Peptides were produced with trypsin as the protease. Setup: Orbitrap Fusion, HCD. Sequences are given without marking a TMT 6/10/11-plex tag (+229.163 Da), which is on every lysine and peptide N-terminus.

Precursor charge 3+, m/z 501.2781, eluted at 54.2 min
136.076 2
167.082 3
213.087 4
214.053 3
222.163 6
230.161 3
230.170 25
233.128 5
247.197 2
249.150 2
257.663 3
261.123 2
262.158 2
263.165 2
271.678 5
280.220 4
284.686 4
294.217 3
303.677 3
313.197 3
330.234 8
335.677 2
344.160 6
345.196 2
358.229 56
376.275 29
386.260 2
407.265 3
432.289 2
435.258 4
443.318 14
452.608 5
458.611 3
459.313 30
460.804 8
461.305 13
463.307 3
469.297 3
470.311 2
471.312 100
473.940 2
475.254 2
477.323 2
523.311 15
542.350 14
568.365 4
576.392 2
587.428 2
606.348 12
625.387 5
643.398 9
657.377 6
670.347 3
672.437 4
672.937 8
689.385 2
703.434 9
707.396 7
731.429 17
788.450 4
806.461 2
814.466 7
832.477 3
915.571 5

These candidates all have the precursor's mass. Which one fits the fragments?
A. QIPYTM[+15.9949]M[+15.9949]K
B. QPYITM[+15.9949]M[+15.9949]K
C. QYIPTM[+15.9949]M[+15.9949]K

Candidate A. Matched b and y ions per candidate: 10 for A, 8 for B and 8 for C.

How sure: 99%
Assignments: {"y(1) +K": 376.275, "y(2) +M[+15.9949]": 523.311, "y(2)²⁺": 262.158, "y(3) +M[+15.9949]": 670.347, "y(3)²⁺": 335.677, "b(1) +Q": 358.229, "b(2) +I": 471.312, "b(3) +P": 568.365, "b(4) +Y": 731.429, "b(5) +T": 832.477, "y(2)-CH4SO": 459.313, "y(2)-CH4SO²⁺": 230.161, "y(3)-CH4SO": 606.348, "y(3)-CH4SO²⁺": 303.677, "y(4)-CH4SO": 707.396, "b(5)-H2O": 814.466, "a(1)": 330.234, "a(2)": 443.318, "a(4)": 703.434, "int PY-CO": 233.128, "int PY": 261.123, "int IPYT": 475.254, "Y immonium": 136.076, "cleaved tag": 230.170}